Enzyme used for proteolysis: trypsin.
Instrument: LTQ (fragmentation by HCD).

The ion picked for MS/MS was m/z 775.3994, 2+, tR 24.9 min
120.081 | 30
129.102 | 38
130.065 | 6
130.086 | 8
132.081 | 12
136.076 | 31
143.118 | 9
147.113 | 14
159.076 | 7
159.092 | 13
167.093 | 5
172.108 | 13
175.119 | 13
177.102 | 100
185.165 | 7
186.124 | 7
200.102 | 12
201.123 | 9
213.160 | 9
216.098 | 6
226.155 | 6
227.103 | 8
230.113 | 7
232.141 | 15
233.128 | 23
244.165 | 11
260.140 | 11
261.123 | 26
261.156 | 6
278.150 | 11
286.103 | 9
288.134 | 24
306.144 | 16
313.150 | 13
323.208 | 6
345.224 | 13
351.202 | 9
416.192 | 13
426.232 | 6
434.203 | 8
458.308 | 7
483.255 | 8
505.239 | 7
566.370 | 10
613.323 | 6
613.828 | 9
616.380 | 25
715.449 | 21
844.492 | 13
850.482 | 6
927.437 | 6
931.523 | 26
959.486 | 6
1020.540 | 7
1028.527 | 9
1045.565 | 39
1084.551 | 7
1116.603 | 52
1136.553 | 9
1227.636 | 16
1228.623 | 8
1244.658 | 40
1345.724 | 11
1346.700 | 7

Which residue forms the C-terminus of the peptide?
Arginine (R).

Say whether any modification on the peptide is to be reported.
Yes, list carbamidomethylation on the N-terminus.

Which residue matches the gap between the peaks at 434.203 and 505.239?
They sit 71.036 apart, and that matches alanine (A) (residue mass 71.037).

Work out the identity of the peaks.
175.119 y1 +R; 232.141 y2 +G; 345.224 y3 +L; 458.308 y4 +L; 616.380 y6 +SA; 715.449 y7 +V; 844.492 y8 +E; 931.523 y9 +S; 1045.565 y10 +N; 1116.603 y11 +A; 1244.658 y12 +Q; 1345.724 y13 +T; 306.144 b2 +[+57.0215]-FT; 434.203 b3 +Q; 505.239 b4 +A; 1028.527 y10-17; 1227.636 y12-17; 613.828 y12-18^2; 288.134 b2-18; 416.192 b3-18; 177.102 a1; 278.150 a2; 159.076 internal SA; 172.108 internal QA-28; 200.102 internal QA; 230.113 internal TQ; 120.081 Imm-F

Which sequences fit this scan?
#1 [+57.0215]-FTQANSEVSALLGR (0.85)